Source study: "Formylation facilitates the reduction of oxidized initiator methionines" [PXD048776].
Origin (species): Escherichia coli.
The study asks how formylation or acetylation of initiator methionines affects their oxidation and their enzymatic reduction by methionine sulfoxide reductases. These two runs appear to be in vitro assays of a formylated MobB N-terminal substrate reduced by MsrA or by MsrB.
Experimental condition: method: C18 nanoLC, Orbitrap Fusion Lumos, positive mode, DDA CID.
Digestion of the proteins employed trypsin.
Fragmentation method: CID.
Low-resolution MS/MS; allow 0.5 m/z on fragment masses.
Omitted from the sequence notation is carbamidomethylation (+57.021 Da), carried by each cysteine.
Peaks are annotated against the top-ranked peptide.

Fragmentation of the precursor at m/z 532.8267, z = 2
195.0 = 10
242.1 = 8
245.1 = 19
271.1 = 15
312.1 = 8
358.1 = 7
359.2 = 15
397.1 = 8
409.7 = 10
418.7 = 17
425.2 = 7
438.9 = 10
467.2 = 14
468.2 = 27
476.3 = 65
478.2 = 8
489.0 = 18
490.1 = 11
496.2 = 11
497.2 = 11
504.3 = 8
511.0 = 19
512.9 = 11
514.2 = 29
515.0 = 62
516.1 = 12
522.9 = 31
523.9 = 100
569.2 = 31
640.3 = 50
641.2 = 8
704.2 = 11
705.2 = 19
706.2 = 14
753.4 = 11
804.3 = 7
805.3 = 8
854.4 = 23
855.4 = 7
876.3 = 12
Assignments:
y4: 468.2
y5 +T: 569.2
y6 +A: 640.3
y7 +I: 753.4
y8 +T: 854.4
y9 2+ +P: 476.3
b3 +IPT: 312.1
b4 +I: 425.2
b5 +A: 496.2
b5-H2O: 478.2
a4: 397.1
p-H2O 2+: 523.9
y6 isotope: 641.2
y8 isotope: 855.4
Possible sequences:
1. IPTIATPVPR	0.99
Mods: none | Elemental formula: C49H85N13O13 | Calculated mass: 1063.6390 Da | Cleavages seen: 6 of 9 | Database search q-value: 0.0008 | Species: Escherichia coli | Measured neutral mass: 1063.639 Da | Order not shown by the fragments: P7-R10